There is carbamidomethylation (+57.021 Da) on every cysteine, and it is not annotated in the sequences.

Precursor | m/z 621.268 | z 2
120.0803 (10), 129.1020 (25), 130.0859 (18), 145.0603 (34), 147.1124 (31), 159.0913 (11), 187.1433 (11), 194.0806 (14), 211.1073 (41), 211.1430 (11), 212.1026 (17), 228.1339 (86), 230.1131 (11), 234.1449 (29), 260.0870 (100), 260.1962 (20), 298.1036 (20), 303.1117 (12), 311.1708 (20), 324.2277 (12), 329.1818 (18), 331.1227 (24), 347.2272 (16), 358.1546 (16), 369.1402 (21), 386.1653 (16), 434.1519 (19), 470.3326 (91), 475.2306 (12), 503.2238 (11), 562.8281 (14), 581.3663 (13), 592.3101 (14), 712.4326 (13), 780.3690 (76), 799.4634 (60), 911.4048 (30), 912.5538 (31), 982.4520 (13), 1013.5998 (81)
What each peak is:
  147.1124 y1
  234.1449 y2
  347.2272 y3
  592.3101 y5
  780.3690 y7
  911.4048 y8
  982.4520 y9
  145.0603 b2
  260.0870 b3
  331.1227 b4
  129.1020 y1-H2O
  130.0859 y1-NH3
  303.1117 int. GMN
  434.1519 int. MGMN
Possible peptides: {"SGDAMGMNMISK": 0.99}
Chemical formula: C48H84N14O18S3
Intensity explained: 39%
Bond coverage: 8 of 11
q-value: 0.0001
Species: Homo sapiens
Another precursor seems to contribute: VQTLSNQPLLK/2 at m/z 620.87, with b2 228.1339, y2 260.1962, b3 329.1818, y4 470.3326, y6 712.4326, y7 799.4634, y8 912.5538, y9 1013.5998

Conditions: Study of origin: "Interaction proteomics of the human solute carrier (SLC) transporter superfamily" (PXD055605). Origin (species): Homo sapiens. Sample conditions: strain: HEK 293 Jump In T-REx; material: cells; genotype: overexpression of strep-HA-tagged SLC15A3; treatment: doxycycline induction; dose: 1 µg/mL doxycycline; time: 24 h induction; medium: high-glucose DMEM with 10% FBS; extract: StrepTactin affinity purification. Protease used: trypsin. Fragmentation: HCD; instrument: Q Exactive.